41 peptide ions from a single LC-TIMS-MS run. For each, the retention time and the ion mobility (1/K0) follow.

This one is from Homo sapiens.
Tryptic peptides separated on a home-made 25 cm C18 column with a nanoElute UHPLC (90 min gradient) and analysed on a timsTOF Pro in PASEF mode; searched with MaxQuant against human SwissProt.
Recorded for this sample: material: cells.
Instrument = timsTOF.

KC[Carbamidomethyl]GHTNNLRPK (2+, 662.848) RT 3.0 min; 1/K0 = 0.940
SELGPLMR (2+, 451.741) RT 35.6 min; 1/K0 = 0.789
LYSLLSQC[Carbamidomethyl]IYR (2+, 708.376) RT 59.1 min; 1/K0 = 1.012
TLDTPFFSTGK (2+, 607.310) RT 53.0 min; 1/K0 = 0.922
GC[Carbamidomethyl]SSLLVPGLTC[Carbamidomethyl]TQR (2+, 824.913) RT 51.9 min; 1/K0 = 1.078
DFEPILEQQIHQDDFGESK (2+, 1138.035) RT 58.8 min; 1/K0 = 1.257
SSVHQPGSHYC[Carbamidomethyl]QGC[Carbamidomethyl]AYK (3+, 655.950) RT 7.6 min; 1/K0 = 0.869
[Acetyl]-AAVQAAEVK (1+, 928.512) RT 25.9 min; 1/K0 = 1.107
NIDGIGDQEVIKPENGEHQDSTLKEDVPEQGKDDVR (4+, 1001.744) RT 34.8 min; 1/K0 = 1.147
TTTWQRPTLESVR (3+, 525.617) RT 31.1 min; 1/K0 = 0.823
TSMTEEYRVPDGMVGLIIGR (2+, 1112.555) RT 72.9 min; 1/K0 = 1.287
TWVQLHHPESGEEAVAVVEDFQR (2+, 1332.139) RT 62.7 min; 1/K0 = 1.331
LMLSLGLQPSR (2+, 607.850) RT 60.2 min; 1/K0 = 0.948
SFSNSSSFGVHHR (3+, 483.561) RT 11.1 min; 1/K0 = 0.786
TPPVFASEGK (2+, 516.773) RT 22.8 min; 1/K0 = 0.851
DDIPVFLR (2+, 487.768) RT 59.9 min; 1/K0 = 0.839
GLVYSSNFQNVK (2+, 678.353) RT 36.4 min; 1/K0 = 1.019
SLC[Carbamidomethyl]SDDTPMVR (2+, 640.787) RT 24.7 min; 1/K0 = 0.930
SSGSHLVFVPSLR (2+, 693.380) RT 47.5 min; 1/K0 = 0.987
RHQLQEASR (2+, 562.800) RT 5.3 min; 1/K0 = 0.882
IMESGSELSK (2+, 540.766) RT 14.3 min; 1/K0 = 0.883
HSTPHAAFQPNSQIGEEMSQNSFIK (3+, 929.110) RT 47.7 min; 1/K0 = 1.017
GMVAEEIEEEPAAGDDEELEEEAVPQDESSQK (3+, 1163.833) RT 51.8 min; 1/K0 = 1.125
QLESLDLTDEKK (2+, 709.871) RT 28.3 min; 1/K0 = 1.032
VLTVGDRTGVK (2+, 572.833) RT 27.1 min; 1/K0 = 0.902
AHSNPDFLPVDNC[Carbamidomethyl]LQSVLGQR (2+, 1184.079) RT 68.2 min; 1/K0 = 1.276
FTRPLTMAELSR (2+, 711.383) RT 37.7 min; 1/K0 = 1.031
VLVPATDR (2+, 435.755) RT 19.3 min; 1/K0 = 0.797
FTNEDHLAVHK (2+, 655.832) RT 10.2 min; 1/K0 = 0.972
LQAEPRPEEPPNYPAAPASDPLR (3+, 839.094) RT 38.9 min; 1/K0 = 0.987
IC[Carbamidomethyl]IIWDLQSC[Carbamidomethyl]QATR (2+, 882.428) RT 66.1 min; 1/K0 = 1.102
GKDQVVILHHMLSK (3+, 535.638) RT 27.2 min; 1/K0 = 0.848
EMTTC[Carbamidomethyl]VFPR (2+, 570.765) RT 35.2 min; 1/K0 = 0.889
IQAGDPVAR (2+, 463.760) RT 13.1 min; 1/K0 = 0.818
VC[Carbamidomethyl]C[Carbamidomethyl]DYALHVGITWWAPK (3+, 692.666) RT 70.2 min; 1/K0 = 0.864
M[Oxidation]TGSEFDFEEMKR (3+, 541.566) RT 35.6 min; 1/K0 = 0.841
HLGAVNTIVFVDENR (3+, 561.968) RT 47.6 min; 1/K0 = 0.900
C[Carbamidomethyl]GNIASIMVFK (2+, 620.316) RT 60.6 min; 1/K0 = 0.935
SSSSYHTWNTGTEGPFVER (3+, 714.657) RT 36.7 min; 1/K0 = 0.888
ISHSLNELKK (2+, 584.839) RT 9.1 min; 1/K0 = 0.947
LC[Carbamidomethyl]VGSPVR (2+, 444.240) RT 22.0 min; 1/K0 = 0.792